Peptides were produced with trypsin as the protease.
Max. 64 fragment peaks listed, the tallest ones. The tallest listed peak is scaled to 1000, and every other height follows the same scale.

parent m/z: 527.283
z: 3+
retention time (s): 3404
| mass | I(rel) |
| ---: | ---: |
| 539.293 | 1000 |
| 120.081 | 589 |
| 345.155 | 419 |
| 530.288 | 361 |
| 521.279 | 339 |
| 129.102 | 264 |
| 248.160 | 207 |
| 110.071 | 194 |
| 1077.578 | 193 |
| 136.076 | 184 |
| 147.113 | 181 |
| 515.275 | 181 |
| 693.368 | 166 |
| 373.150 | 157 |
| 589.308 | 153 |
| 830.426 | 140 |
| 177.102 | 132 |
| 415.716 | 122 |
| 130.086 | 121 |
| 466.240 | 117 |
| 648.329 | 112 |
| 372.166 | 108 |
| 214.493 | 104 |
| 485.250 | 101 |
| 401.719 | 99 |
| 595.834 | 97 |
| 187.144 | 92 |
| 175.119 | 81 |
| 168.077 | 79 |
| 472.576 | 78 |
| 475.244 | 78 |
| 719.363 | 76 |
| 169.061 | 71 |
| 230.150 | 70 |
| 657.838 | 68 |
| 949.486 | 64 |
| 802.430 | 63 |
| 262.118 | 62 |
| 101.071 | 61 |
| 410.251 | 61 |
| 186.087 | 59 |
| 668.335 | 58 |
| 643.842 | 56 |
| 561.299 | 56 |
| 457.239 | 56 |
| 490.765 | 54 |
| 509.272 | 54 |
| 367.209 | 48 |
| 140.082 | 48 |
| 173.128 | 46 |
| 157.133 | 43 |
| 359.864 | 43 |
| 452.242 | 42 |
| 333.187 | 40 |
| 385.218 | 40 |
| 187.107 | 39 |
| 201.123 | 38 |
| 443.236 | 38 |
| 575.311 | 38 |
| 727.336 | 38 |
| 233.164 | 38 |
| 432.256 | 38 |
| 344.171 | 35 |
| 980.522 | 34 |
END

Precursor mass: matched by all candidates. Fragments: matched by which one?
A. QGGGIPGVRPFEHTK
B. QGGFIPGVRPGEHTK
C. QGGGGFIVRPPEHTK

Option B, QGGFIPGVRPGEHTK.

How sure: 99%
Fragment ions: a1 at 101.071, Imm-H at 110.071, Imm-F at 120.081, y1-18 at 129.102, y1-17 at 130.086, y1 at 147.113, b2-18 at 168.077, b2-17 at 169.061, b2 at 186.087, y2-18 at 230.150, y2 at 248.160, int. GGF at 262.118, y3-18 at 367.209, b4-18 at 372.166, b4-17 at 373.150, y3 at 385.218, int. PGVR at 410.251, b5-18 at 485.250, y9^2 at 490.765, parent-18^3 at 521.279, y10-18^2 at 530.288, y10^2 at 539.293, b12-18^2 at 589.308, y11^2 at 595.834, b13-18^2 at 657.838, y6 at 668.335, y9 at 980.522, y10 at 1077.578